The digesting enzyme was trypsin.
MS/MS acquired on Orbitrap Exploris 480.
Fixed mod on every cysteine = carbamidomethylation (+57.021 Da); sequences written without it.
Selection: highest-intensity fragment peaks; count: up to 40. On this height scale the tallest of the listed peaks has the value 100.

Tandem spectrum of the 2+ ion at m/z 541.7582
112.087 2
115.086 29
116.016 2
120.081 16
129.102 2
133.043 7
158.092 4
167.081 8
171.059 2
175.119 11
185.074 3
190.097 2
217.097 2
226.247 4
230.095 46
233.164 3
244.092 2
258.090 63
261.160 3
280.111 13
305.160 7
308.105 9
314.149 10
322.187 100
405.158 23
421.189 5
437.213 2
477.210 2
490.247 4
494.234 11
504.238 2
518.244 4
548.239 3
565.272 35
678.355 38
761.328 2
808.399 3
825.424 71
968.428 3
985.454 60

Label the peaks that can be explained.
[(322.187, "y(2)"), (825.424, "y(7)"), (258.090, "b(2)"), (985.454, "y(8)"), (230.095, "a(2)"), (678.355, "y(6)"), (565.272, "y(5)"), (405.158, "b(3)"), (120.081, "F immonium"), (280.111, "internal CF-CO"), (175.119, "y(1)"), (494.234, "y(4)"), (308.105, "internal CF"), (133.043, "C(cam) immonium"), (305.160, "y(2)-NH3"), (421.189, "internal CFL"), (490.247, "a(4)"), (518.244, "b(4)"), (158.092, "y(1)-NH3"), (261.160, "internal FL"), (968.428, "y(8)-NH3"), (233.164, "internal FL-CO"), (808.399, "y(7)-NH3"), (761.328, "b(7)"), (477.210, "y(4)-NH3"), (437.213, "y(3)"), (112.087, "R-NH3 immonium"), (244.092, "internal AGD")]

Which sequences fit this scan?
PCFLAGDFR
How sure: secure, 99%
Next best: none

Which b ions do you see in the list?
b2, b3, b4 and b7.

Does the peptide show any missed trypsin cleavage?
Count: 0.

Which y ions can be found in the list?
y1, y2, y3, y4, y5, y6, y7 and y8.